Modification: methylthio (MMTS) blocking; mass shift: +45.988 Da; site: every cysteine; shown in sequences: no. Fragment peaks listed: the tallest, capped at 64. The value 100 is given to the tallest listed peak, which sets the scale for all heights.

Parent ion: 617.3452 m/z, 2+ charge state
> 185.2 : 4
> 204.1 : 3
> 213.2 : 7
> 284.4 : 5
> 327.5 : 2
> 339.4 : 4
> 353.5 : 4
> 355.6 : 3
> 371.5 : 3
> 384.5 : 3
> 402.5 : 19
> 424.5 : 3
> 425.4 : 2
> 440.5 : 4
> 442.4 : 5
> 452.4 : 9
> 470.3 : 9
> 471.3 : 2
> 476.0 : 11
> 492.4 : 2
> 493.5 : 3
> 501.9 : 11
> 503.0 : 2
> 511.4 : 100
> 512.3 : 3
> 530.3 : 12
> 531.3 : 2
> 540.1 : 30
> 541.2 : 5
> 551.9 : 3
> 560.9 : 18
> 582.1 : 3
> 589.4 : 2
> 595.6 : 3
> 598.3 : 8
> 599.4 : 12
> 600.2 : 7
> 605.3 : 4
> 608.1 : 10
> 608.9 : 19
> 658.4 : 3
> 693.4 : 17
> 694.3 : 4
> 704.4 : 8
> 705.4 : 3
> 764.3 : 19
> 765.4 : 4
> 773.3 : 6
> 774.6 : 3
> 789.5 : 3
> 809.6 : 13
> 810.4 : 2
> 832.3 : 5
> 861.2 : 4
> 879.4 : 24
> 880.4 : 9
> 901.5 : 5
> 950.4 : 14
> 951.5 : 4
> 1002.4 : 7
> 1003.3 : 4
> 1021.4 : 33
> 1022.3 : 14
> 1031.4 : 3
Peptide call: LVAADAYKPTGK (secure, 99%)
Mods: none
Calculated monoisotopic mass: 1232.6765 Da
Backbone bonds with an ion: 9 of 11
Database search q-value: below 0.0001
Observed mass: 1232.676 Da
Order not shown by the fragments: P9-T10, G11-K12
Explained peaks:
> 185.2 : 4 (a2)
> 204.1 : 3 (y2)
> 213.2 : 7 (b2)
> 284.4 : 5 (unknown)
> 327.5 : 2 (unknown)
> 339.4 : 4 (unknown)
> 353.5 : 4 (unknown)
> 355.6 : 3 (unknown)
> 371.5 : 3 (unknown)
> 384.5 : 3 (unknown)
> 402.5 : 19 (unknown)
> 424.5 : 3 (unknown)
> 425.4 : 2 (unknown)
> 440.5 : 4 (unknown)
> 442.4 : 5 (unknown)
> 452.4 : 9 (unknown)
> 470.3 : 9 (b5)
> 471.3 : 2 (b5+i)
> 476.0 : 11 (y9(2+))
> 492.4 : 2 (unknown)
> 493.5 : 3 (unknown)
> 501.9 : 11 (unknown)
> 503.0 : 2 (unknown)
> 511.4 : 100 (y10(2+))
> 512.3 : 3 (unknown)
> 530.3 : 12 (y5)
> 531.3 : 2 (y5+i)
> 540.1 : 30 (unknown)
> 541.2 : 5 (unknown)
> 551.9 : 3 (unknown)
> 560.9 : 18 (y11(2+))
> 582.1 : 3 (unknown)
> 589.4 : 2 (unknown)
> 595.6 : 3 (unknown)
> 598.3 : 8 (unknown)
> 599.4 : 12 (unknown)
> 600.2 : 7 (unknown)
> 605.3 : 4 (unknown)
> 608.1 : 10 (prec-18(2+))
> 608.9 : 19 (unknown)
> 658.4 : 3 (unknown)
> 693.4 : 17 (y6)
> 694.3 : 4 (y6+i)
> 704.4 : 8 (b7)
> 705.4 : 3 (b7+i)
> 764.3 : 19 (y7)
> 765.4 : 4 (y7+i)
> 773.3 : 6 (unknown)
> 774.6 : 3 (unknown)
> 789.5 : 3 (unknown)
> 809.6 : 13 (unknown)
> 810.4 : 2 (unknown)
> 832.3 : 5 (b8)
> 861.2 : 4 (unknown)
> 879.4 : 24 (y8)
> 880.4 : 9 (y8+i)
> 901.5 : 5 (unknown)
> 950.4 : 14 (y9)
> 951.5 : 4 (y9+i)
> 1002.4 : 7 (unknown)
> 1003.3 : 4 (unknown)
> 1021.4 : 33 (y10)
> 1022.3 : 14 (y10+i)
> 1031.4 : 3 (unknown)

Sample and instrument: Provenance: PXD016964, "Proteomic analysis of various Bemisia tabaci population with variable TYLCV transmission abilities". Organism of origin: Bemisia tabaci. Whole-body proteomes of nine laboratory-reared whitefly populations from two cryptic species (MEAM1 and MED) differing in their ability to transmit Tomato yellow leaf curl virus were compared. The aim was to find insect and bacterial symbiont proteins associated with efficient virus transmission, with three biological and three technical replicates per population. Protein cleavage by trypsin. The peptides were measured on LTQ Orbitrap Velos. Expect fragment mass errors of up to 0.5 m/z.